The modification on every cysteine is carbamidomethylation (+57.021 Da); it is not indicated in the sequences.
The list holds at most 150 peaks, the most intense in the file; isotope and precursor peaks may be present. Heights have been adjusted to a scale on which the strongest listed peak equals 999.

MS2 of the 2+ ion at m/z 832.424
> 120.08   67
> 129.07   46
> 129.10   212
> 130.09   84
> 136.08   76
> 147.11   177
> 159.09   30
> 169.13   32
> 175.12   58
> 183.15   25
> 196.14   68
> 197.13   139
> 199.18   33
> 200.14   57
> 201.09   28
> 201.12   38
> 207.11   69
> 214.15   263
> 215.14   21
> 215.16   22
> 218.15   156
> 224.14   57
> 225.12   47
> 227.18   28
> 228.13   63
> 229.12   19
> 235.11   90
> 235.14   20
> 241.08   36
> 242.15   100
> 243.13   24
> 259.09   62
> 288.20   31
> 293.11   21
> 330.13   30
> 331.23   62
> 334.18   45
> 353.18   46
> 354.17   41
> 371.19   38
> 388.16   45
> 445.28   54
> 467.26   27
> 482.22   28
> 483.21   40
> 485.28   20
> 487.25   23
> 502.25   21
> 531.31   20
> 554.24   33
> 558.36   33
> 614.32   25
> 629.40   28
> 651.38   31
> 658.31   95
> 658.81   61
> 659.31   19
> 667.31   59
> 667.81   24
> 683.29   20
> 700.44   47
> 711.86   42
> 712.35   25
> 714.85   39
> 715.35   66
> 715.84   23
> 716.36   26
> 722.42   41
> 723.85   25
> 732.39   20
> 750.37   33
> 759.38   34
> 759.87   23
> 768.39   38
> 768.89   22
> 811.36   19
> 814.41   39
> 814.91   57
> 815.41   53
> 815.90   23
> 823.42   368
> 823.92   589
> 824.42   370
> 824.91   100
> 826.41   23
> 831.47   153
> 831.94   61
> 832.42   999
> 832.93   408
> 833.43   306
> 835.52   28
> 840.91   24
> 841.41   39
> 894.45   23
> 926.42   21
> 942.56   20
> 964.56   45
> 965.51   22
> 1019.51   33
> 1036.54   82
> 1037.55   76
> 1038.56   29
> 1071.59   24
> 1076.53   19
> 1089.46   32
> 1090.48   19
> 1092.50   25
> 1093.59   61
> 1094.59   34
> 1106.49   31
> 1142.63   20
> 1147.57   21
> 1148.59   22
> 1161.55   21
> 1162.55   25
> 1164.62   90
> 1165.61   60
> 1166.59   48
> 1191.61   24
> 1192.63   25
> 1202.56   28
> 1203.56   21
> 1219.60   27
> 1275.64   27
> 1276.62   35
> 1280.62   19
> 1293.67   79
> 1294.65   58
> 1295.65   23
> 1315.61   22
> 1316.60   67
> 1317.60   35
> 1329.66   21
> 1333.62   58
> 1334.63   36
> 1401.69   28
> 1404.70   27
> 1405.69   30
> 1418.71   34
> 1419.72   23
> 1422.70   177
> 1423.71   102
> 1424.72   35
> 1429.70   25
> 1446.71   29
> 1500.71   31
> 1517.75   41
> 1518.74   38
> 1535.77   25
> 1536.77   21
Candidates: {"IEIEEYEEALNLAK": "very high"}
PTMs: none; Bond coverage: 7 of 13; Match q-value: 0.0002; Observed mass: 1662.833 Da
Ions assigned: 147.11 y(1), 218.15 y(2), 331.23 y(3), 445.28 y(4), 558.36 y(5), 629.40 y(6), 243.13 b(2), 1106.49 b(9), 1219.60 b(10), 1333.62 b(11), 1446.71 b(12), 1517.75 b(13), 129.10 y(1)-H2O, 130.09 y(1)-NH3, 200.14 y(2)-H2O, 201.12 y(2)-NH3, 1162.55 y(10)-NH3, 1404.70 y(12)-NH3, 225.12 b(2)-H2O, 1315.61 b(11)-H2O, 1316.60 b(11)-NH3, 1429.70 b(12)-NH3, 1500.71 b(13)-NH3, 215.14 a(2), 1418.71 a(12), 823.42 prec-H2O(2+), 823.92 prec-NH3(2+), 832.42 prec(2+), 330.13 EEA internal, 136.08 imm Y, 824.42 prec-NH3(2+) M+1, 824.91 prec-NH3(2+) M+2, 832.93 prec(2+) M+1, 833.43 prec(2+) M+2, 1317.60 b(11)-NH3 M+1, 1334.63 b(11) M+1, 1405.69 y(12)-NH3 M+1, 1419.72 a(12) M+1, 1518.74 b(13) M+1

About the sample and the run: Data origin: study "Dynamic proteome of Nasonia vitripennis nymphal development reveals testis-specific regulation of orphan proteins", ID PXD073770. Origin (species): Nasonia vitripennis. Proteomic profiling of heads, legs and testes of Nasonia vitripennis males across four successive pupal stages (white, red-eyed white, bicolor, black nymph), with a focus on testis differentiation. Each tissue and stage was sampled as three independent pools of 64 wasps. enzyme=trypsin. Which instrument? Q Exactive HF.